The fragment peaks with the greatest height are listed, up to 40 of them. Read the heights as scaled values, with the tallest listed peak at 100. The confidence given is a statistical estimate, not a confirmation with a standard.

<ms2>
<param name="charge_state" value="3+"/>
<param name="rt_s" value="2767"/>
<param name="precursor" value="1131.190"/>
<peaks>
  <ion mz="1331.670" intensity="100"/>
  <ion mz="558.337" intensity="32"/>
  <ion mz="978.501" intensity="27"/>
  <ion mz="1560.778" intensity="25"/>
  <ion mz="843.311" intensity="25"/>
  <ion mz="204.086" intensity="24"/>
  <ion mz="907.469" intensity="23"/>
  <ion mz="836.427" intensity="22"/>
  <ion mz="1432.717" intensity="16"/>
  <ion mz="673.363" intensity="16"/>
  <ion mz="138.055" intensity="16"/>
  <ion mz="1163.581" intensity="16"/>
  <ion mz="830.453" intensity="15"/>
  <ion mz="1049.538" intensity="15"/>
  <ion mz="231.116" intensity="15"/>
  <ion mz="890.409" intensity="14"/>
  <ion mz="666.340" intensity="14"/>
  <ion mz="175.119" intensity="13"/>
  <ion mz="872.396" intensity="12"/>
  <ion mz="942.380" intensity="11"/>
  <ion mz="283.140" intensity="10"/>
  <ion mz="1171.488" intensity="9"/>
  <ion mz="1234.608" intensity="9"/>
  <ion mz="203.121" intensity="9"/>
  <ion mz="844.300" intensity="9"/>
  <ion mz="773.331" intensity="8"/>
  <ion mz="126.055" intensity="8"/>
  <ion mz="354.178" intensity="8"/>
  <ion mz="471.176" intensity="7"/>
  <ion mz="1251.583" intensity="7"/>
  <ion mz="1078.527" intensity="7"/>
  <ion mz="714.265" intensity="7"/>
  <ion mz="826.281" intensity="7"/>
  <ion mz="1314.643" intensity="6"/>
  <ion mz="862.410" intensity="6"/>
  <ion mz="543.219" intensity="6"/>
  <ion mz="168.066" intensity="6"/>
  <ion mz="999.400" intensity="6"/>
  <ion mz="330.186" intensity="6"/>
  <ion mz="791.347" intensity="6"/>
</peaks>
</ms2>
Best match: MVVSETGWPSNGDENEVGATPANAAAYN(+0.98)GNLVR [0.90]
Modified residues: deamidation on N28; Formula: C143H219N41O53S; Calculated monoisotopic mass: 3390.5423 Da; Explained intensity: 71%; Cleavages seen: 15 of 32; Measured neutral mass: 3390.548 Da; Residues whose order the peaks leave open: M1-V2, S4-W8, P9-V17, G18-A19, G29-V32
Peaks accounted for:
175.119 y1+
558.337 y5+
673.363 y6+
836.427 y7+
907.469 y8+
978.501 y9+
1049.538 y10+
1163.581 y11+
1234.608 y12+
1331.670 y13+
666.340 y13++
1432.717 y14+
1560.778 y16+
1251.583 y25++
231.116 b2+
330.186 b3+
890.409 b8+
1314.643 y13-NH3+
872.396 b8-H2O+
203.121 a2+
862.410 a8+
283.140 int. PAN
354.178 int. PANA

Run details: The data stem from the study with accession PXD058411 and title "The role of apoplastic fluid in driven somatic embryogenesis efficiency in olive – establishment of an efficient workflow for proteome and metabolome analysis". The analysed material came from Olea europaea subsp. europaea. The sample: strain: cultivar Galega vulgar, embryogenic line; material: conditioned culture medium (secretome). The protein sample was treated with trypsin for digestion. Acquisition was done on Orbitrap Exploris 240.